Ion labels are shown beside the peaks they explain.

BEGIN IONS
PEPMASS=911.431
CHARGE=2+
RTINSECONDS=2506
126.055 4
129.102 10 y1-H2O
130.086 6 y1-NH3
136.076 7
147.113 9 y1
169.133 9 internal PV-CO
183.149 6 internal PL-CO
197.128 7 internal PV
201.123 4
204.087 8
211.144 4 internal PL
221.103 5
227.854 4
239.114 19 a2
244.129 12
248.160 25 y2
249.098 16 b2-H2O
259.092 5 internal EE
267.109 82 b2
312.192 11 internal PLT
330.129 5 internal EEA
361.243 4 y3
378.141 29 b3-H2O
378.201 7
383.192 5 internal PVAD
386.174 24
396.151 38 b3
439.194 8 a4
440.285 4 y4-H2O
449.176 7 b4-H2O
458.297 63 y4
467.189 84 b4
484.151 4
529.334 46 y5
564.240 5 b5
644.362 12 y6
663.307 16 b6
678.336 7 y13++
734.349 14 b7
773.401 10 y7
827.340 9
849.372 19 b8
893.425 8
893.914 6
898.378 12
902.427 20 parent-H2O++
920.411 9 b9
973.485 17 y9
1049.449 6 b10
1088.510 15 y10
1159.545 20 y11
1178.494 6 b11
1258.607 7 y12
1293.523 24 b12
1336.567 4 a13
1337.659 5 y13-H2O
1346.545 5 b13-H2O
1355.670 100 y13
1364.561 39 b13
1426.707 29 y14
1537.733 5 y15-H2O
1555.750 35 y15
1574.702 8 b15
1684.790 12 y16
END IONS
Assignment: HEEAPVADAEEDAPLTK (confidence 0.99)
Formula: C77H120N20O31
Bonds covered: 16 of 16
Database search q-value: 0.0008
Organism: Caenorhabditis elegans
Peptide ends: one end was not made by the enzyme

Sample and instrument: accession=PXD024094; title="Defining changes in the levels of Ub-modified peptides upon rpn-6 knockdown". Species: Caenorhabditis elegans. Worms lysed in urea, trypsin digested, diGly (K-ε-GG) antibody enrichment of Ub-peptides, C18 StageTip cleanup, label-free LC-MS/MS on Q Exactive Plus. The sample: material: whole worms; genotype: wild type; time: day 5 of adulthood; extract: diGly (K-ε-GG) peptide enrichment; treatment: vector RNAi (control). Enzyme used for proteolysis: trypsin. Fragmentation was done with HCD.